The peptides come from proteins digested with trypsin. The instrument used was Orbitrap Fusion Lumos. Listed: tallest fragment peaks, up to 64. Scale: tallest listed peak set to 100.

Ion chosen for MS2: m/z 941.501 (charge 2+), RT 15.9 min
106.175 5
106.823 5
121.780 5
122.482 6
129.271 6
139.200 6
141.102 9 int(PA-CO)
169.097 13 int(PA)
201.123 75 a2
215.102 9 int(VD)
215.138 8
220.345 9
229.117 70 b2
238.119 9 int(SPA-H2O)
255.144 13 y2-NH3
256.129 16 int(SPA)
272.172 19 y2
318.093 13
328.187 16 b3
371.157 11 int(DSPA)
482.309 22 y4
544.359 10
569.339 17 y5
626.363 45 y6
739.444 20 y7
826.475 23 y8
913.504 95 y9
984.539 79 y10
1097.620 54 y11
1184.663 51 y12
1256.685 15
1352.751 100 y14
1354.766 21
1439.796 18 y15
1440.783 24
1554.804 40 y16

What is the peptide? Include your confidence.
DLVDSPASLASSLGSPLPR
Confidence: 99%

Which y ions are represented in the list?
y2, y4, y5, y6, y7, y8, y9, y10, y11, y12, y14, y15 and y16.

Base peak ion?
m/z 1352.751 is due to y14, that is, the last 14 residues (PASLASSLGSPLPR), charge 1+.